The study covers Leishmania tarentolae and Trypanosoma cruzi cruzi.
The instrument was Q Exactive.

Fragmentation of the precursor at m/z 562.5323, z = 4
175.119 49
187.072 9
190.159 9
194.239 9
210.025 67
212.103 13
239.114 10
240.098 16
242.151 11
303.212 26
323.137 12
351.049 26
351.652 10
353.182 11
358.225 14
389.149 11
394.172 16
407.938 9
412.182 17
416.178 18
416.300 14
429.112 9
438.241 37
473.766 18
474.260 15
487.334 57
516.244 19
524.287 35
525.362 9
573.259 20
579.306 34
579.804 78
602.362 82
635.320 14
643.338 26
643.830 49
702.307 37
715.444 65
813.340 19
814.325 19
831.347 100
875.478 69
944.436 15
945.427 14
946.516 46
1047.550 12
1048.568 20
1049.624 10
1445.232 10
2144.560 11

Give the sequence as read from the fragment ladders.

The precursor, m/z 562.5323 with charge state 4+, has neutral mass 2246.100 Da.

y series, read from the C-terminus, starting from water plus a proton (19.018):
y1 175.119: +156.101 = R
y2 303.212: +128.093 = K
y3 416.300: +113.088 = L/I
y4 487.334: +71.034 = A
y5 602.362: +115.028 = D
y6 715.444: +113.082 = L/I
y7 875.478: +160.034 = C(+57.02)
y8 946.516: +71.038 = A
y9 1047.550: +101.034 = T
Step from the last y ion to MH+: 1199.56 = residues not identified by this step

b series, N-terminal end first, starting from the mass of a proton (1.007):
b? 516.244: +515.237 = residues not identified by this step
b? 573.259: +57.015 = G
b? 702.307: +129.048 = E
b? 831.347: +129.040 = E
b? 944.436: +113.089 = L/I

b 944.436 plus y 1047.550 differs from the neutral mass plus two protons by 256.13 = a gap consistent with Q + Q

Together the steps give {515.237}GEEL{256.13}TAC[+57.0215]LDALKR, with each open stretch written as its mass. Any L could be I.

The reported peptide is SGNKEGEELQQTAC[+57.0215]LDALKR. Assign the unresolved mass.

515.237 = SGNKE (calculated 515.234)
256.13 = QQ (calculated 256.117)
The peptide's calculated mass is 2246.096 Da.

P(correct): 0.99
Peak identities:
ion	m/z
y1	175.12
internal-EG	187.07
internal-LQ	242.15
y2	303.21
b7^2	351.65
y6^2	358.23
internal-C[+57.0215]LD	389.15
b8^2	416.18
y3	416.30
y7^2	438.24
y8^2	473.77
y8^2 iso1	474.26
y4	487.33
b5	516.24
y9^2	524.29
b6	573.26
y10-H2O^2	579.31
y10-NH3^2	579.80
y5	602.36
y11-H2O^2	643.34
y11-NH3^2	643.83
b7	702.31
y6	715.44
b8-H2O	813.34
b8-NH3	814.33
b8	831.35
y7	875.48
b9	944.44
b9 iso1	945.43
y8	946.52
y9	1047.55